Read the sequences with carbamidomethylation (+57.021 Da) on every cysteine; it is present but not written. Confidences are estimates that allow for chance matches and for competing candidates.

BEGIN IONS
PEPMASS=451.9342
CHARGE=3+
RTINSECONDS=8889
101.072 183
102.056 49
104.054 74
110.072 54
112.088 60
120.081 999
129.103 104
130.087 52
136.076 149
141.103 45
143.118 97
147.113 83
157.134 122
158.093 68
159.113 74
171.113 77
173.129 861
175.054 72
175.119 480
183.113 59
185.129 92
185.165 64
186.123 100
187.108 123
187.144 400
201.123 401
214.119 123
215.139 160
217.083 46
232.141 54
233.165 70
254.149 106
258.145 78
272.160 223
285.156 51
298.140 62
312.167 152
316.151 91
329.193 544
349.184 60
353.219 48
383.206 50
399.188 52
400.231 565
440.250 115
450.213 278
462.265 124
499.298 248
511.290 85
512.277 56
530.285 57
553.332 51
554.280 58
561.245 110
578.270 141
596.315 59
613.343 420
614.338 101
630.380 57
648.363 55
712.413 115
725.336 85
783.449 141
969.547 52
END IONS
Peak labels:
| m/z | ion |
|---|---|
| 112.088 | immonium R-NH3 |
| 143.118 | internal-VA-CO |
| 157.134 | internal-LA-CO |
| 158.093 | y1-NH3 |
| 159.113 | internal-SV-CO |
| 171.113 | internal-VA |
| 173.129 | a2 |
| 175.119 | y1 |
| 183.113 | b2-H2O |
| 185.129 | internal-LA |
| 186.123 | internal-VN-CO |
| 187.108 | internal-SV |
| 201.123 | b2 |
| 214.119 | internal-VN |
| 232.141 | y2 |
| 254.149 | b3-H2O |
| 258.145 | internal-SVA |
| 272.160 | b3 |
| 285.156 | internal-AVN |
| 312.167 | y3-NH3 |
| 329.193 | y3 |
| 383.206 | y4-NH3 |
| 400.231 | y4 |
| 499.298 | y5 |
| 553.332 | b6-H2O |
| 596.315 | y6-NH3 |
| 613.343 | y6 |
| 712.413 | y7 |
| 783.449 | y8 |
| 969.547 | y10 |
Rank 1: SLALSVAVNVAPGR - 99%
Modifications: none | Mass error: +2.3 ppm | Explained intensity: 57% | Protein match: Stalled ribosome sensor GCN1 (GCN1, Q92616) | Organism: Homo sapiens

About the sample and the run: Source organism: Homo sapiens. The sample: material: cell line; strain: JHOS4. The protease used was trypsin. Precursors were fragmented using HCD.